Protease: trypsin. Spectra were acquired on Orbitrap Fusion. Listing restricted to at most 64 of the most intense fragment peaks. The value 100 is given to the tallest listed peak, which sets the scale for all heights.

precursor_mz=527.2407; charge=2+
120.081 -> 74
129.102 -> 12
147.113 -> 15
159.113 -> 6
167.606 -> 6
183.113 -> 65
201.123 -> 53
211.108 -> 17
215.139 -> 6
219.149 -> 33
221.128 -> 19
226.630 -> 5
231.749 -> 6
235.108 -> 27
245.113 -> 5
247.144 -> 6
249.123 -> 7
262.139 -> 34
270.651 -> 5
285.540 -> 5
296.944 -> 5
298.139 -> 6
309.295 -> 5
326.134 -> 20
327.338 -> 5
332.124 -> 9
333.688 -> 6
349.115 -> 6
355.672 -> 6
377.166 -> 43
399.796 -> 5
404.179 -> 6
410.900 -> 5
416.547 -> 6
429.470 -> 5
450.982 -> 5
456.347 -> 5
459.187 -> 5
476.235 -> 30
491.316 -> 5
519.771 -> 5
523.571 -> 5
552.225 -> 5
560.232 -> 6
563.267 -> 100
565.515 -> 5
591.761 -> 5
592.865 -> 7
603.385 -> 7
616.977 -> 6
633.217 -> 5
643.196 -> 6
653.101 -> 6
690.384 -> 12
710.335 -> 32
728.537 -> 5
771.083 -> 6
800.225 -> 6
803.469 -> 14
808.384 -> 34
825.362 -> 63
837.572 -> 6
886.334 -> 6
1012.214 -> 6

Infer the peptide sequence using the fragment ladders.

The precursor sits at m/z 527.2407 with charge 2+, so the neutral mass is 1052.467 Da.

The y series goes from the C-terminus, and its starting value is water plus a proton (19.018):
y1 147.113: +128.095 = K
y2 262.139: +115.026 = D
y3 377.166: +115.027 = D
y4 476.235: +99.069 = V
y5 563.267: +87.032 = S
y6 710.335: +147.068 = F
y7 825.362: +115.027 = D
What is left from the last y ion to MH+: 228.11 = maybe D + L/I, or E + V, or M + P; order not shown

Partial sequence: {228.11}DFSVDDK.

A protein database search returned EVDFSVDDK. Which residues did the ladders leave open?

- EV: calculated 228.111, observed 228.11
Its calculated mass is 1052.466 Da, and the precursor gives 1052.467.

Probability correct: 99%
Marked peaks: 147.113 = y1, 262.139 = y2, 377.166 = y3, 476.235 = y4, 563.267 = y5, 710.335 = y6, 355.672 = y6++, 825.362 = y7, 129.102 = y1-H2O, 245.113 = y2-NH3, 404.179 = y7-H2O++, 211.108 = b2-H2O, 326.134 = b3-H2O, 560.232 = b5-H2O, 201.123 = a2, 235.108 = int FS, 120.081 = imm. F